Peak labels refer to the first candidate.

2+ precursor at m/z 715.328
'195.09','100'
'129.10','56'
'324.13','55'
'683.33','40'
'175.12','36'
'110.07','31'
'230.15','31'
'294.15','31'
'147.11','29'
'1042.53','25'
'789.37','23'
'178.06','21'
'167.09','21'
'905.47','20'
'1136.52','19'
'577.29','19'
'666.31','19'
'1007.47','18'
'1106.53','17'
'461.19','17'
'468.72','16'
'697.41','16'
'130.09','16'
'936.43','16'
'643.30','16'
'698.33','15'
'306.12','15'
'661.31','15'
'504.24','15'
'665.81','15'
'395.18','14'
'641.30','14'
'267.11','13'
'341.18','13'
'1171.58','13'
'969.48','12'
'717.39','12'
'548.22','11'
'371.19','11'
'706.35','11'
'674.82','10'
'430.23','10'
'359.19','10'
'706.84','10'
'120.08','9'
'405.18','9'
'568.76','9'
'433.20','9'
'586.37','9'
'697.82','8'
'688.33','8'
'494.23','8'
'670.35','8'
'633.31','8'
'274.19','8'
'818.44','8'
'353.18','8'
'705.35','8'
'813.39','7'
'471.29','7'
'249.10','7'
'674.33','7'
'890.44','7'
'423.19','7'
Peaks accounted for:
147.11 y1 +K
294.15 y2 +M[+15.9949]
423.19 y3 +E
494.23 y4 +A
641.30 y5 +F
969.48 y8 +SIQ
1106.53 y9 +H
195.09 b2 +GH
324.13 b3 +E
461.19 b4 +H
548.22 b5 +S
789.37 b7 +IQ
395.18 b7++
936.43 b8 +F
468.72 b8++
1007.47 b9 +A
504.24 b9++
1136.52 b10 +E
568.76 b10++
129.10 y1-H2O
130.09 y1-NH3
230.15 y2-CH4SO
359.19 y3-CH4SO
405.18 y3-H2O
430.23 y4-CH4SO
577.29 y5-CH4SO
705.35 y6-CH4SO
818.44 y7-CH4SO
905.47 y8-CH4SO
1042.53 y9-CH4SO
1171.58 y10-CH4SO
306.12 b3-H2O
643.30 b6-H2O
167.09 a2
433.20 a4
683.33 p-CH4SO++
249.10 internal-HE-H2O
267.11 internal-HE
110.07 imm H
120.08 imm F
Ranking:
- GHEHSIQFAEM[+15.9949]K, 99%
Modifications: oxidation on M11 | Calculated mass: 1428.6456 Da | Matched intensity: 74% | Cleavages seen: 9 of 11 | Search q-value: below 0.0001 | Source protein: Tenascin (TNC, P24821) | Protein positions: 2174-2185 | Taxon: Homo sapiens | Residues the ladder does not order: G1-H2, I6-Q7

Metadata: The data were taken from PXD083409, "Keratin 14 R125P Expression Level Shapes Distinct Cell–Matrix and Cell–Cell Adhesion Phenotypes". The sample was sourced from Homo sapiens. Sample details: material: integrin adhesion complexes from keratinocytes; time: 72 h culture; extract: DTBP-crosslinked integrin adhesion complex isolation, in-gel trypsin digestion. Proteins were proteolysed with trypsin. Measurements were performed with Q Exactive HF as the instrument.